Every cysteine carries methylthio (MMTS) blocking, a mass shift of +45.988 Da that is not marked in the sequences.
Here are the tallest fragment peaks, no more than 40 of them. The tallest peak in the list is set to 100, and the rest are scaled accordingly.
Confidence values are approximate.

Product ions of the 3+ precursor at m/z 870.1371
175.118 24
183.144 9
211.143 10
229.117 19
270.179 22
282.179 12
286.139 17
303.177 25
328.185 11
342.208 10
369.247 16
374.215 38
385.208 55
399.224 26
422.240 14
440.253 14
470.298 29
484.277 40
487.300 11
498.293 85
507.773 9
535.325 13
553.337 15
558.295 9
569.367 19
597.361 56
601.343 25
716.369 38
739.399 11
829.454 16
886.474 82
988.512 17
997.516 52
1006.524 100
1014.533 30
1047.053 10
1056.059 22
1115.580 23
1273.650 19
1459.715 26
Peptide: LDLGVVPLAGTIGEGTTQGLDNLAQR (confident)
Modifications: none; Calculated monoisotopic mass: 2607.3868 Da; Precursor mass error: +1.0 ppm; Intensity explained: 81%; Bond coverage: 16 of 25; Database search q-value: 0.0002; Source protein: Fructose-bisphosphate aldolase (HPBE_LOCUS19354, A0A3P8F538); Location: 112-137; Taxon: Heligmosomoides polygyrus; Residues whose order the peaks leave open: L1-D2, L3-G4, P7-I12, G13-E14, G15-T16
Ion assignments: 1006.52 y20^2+, 498.29 b5, 886.47 y8, 597.36 b6, 385.21 internal DLGV, 374.22 y3, 716.37 y6, 1014.53 y9, 470.30 a5, 1459.72 y14, 399.22 b4, 303.18 y2, 601.34 y5, 175.12 y1, 1115.58 y10, 1056.06 y21^2+, 229.12 b2, 1273.65 y12, 569.37 a6, 286.14 internal DLG, 829.45 y7, 369.25 internal LGVV, 553.34 internal PLAGTI, 440.25 internal PLAGT, 282.18 internal PLA, 487.30 y4, 211.14 internal PL, 1047.05 y21-18^2+, 558.30 y10^2+, 507.77 y9^2+

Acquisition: Taxon: Heligmosomoides polygyrus bakeri. The sample: material: excretory-secretory products; time: L4 stage (6 days post infection). Digestion: trypsin. The instrument in this experiment was LTQ Orbitrap Elite.